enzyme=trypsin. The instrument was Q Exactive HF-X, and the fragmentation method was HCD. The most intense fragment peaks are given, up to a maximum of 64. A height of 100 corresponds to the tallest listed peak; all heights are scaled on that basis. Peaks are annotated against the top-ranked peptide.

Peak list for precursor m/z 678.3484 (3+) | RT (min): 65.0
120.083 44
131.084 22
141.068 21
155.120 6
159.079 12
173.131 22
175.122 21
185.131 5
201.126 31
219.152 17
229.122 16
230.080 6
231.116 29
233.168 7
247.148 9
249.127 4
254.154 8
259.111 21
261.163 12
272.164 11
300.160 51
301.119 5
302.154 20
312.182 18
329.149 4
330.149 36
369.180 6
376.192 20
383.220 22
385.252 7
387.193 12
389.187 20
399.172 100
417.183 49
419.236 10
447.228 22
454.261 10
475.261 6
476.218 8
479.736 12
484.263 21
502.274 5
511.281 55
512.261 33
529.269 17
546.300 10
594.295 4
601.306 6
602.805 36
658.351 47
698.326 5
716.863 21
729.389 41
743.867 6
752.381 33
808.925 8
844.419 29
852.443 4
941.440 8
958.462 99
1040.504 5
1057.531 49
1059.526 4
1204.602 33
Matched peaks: y1 +R 175.122 | y2 +H 312.182 | y3 +A 383.220 | y4 +A 454.261 | y5 +G 511.281 | y6 +F 658.351 | y7 +A 729.389 | y8 +D 844.419 | y9 +N 958.462 | y9^2 479.736 | y10 +V 1057.531 | y10^2 529.269 | y11 +F 1204.602 | y11^2 602.805 | y13^2 +DI 716.863 | y14^2 +A 752.381 | y15^2 +L 808.925 | y16^2 +S 852.443 | b2 +(pyro)-EF 259.111 | b3 +A 330.149 | b4 +S 417.183 | b6 +LA 601.306 | y9-17 941.440 | y10-17 1040.504 | y11-17^2 594.295 | y14-17^2 743.867 | b4-18 399.172 | b5-18 512.261 | b7-18 698.326 | a2 231.116 | a3 302.154 | a4 389.187 | int. AS-28 131.084 | int. AS-18 141.068 | int. AS 159.079 | int. SL-28 173.131 | int. LA 185.131 | int. SL 201.126 | int. FV-28 219.152 | int. DI 229.122 | int. ND 230.080 | int. IF-28 233.168 | int. FV 247.148 | int. ASL-18 254.154 | int. IF 261.163 | int. ASL 272.164 | int. LAD 300.160 | int. NDA 301.119 | int. VND 329.149 | int. DIF 376.192 | int. SLAD 387.193 | int. FASL 419.236 | int. ADIF 447.228 | int. DIFV 475.261 | int. FVND 476.218 | immonium F 120.083
Possible identities: {"(pyro)-EFASLADIFVNDAFGAAHR": 0.75}
Neutral mass: 2032.023 Da